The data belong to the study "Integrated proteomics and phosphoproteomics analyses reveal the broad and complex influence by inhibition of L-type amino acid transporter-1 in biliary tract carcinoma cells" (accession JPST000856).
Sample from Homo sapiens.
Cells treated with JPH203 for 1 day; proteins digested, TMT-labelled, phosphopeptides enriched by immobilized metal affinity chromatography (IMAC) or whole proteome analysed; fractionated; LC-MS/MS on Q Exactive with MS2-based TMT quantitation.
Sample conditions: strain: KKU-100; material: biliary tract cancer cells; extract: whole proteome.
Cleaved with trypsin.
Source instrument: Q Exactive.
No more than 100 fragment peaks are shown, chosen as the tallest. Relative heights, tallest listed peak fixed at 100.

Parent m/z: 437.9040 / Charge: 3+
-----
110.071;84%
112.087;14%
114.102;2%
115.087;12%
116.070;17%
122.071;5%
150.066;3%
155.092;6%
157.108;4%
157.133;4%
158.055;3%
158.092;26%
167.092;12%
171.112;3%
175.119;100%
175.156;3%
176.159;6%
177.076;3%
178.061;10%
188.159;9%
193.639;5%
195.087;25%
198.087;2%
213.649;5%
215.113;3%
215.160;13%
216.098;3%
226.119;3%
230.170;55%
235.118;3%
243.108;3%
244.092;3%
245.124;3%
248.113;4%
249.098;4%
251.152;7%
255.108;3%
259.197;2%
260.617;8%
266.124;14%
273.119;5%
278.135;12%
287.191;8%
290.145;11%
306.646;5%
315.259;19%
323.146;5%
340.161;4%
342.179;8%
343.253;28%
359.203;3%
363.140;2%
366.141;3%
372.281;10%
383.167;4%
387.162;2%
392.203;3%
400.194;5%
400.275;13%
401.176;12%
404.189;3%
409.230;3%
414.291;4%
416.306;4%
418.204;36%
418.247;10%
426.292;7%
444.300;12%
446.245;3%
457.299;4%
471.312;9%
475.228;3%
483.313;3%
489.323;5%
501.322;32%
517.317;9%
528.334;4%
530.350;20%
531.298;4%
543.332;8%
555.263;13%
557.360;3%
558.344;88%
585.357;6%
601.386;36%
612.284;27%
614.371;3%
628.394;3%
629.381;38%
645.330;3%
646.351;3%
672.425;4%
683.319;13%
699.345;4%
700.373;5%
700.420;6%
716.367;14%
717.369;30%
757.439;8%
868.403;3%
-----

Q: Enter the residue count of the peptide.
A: A total of 11 residues.

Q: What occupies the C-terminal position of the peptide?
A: Residue: arginine (R).

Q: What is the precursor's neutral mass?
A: Multiplying (m/z − 1.00728) by 3 gives a neutral mass of 1310.690 Da.

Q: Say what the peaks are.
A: 175.119 is y1 +R, 290.145 is y2 +D, 418.204 is y3 +Q, 555.263 is y4 +H, 278.135 is y4^2, 612.284 is y5 +G, 306.646 is y5^2, 683.319 is y6 +A, 868.403 is y9 +GGA, 343.253 is b1 +(tmt)-L, 444.300 is b2 +T, 501.322 is b3 +G, 558.344 is b4 +G, 629.381 is b5 +A, 700.420 is b6 +A, 757.439 is b7 +G, 157.108 is y1-18, 158.092 is y1-17, 273.119 is y2-17, 400.194 is y3-18, 401.176 is y3-17, 426.292 is b2-18, 483.313 is b3-18, 315.259 is a1, 416.306 is a2, 530.350 is a4, 601.386 is a5, 672.425 is a6, 167.092 is int. GH-28, 195.087 is int. GH, 198.087 is int. TGG-18, 216.098 is int. TGG, 244.092 is int. QD, 266.124 is int. HQ, 323.146 is int. GHQ, 110.071 is imm(H), 112.087 is imm(R-17), 230.170 is tag ion

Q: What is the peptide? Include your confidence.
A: (tmt)-LTGGAAGHQDR
Match probability: 0.99
Also possible: -

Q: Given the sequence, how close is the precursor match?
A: Theoretical m/z = 437.9037, thus error = +0.6 ppm.

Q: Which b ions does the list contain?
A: b1, b2, b3, b4, b5, b6 and b7.